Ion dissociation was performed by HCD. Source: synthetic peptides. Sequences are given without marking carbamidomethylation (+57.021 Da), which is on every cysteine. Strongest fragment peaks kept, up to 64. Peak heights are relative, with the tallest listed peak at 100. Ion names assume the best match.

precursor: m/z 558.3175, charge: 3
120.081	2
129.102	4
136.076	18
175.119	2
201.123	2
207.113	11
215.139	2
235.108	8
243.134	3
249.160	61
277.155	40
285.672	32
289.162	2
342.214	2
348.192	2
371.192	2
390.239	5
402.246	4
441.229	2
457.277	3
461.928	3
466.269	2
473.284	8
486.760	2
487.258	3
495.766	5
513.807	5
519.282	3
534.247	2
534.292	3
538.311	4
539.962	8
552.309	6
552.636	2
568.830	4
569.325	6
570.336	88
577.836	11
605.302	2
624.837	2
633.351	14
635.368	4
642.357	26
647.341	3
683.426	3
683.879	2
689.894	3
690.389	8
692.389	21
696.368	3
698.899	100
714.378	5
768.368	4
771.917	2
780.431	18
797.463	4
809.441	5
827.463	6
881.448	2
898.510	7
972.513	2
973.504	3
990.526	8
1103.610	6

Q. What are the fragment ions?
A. 175.119 = y1 +R; 289.162 = y2 +N; 402.246 = y3 +L; 473.284 = y4 +A; 570.336 = y5 +P; 285.672 = y5^2; 683.426 = y6 +L; 342.214 = y6^2; 797.463 = y7 +N; 898.510 = y8 +T; 513.807 = y9^2 +K; 577.836 = y10^2 +Q; 642.357 = y11^2 +E; 698.899 = y12^2 +I; 466.269 = y12^3; 780.431 = y13^2 +Y; 277.155 = b2 +LY; 390.239 = b3 +I; 519.282 = b4 +E; 647.341 = b5 +Q; 990.526 = b8 +KTN; 495.766 = b8^2; 1103.610 = b9 +L; 552.309 = b9^2; 568.830 = y10-18^2; 569.325 = y10-17^2; 633.351 = y11-18^2; 689.894 = y12-18^2; 690.389 = y12-17^2; 771.917 = y13-17^2; 972.513 = b8-18; 973.504 = b8-17; 486.760 = b8-18^2; 487.258 = b8-17^2; 249.160 = a2; 215.139 = IE-28 internal; 243.134 = IE internal; 371.192 = IEQ internal; 457.277 = KTNL internal; 136.076 = immonium Y

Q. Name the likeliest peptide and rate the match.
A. LYIEQKTNLPALNR
Posterior probability: 99%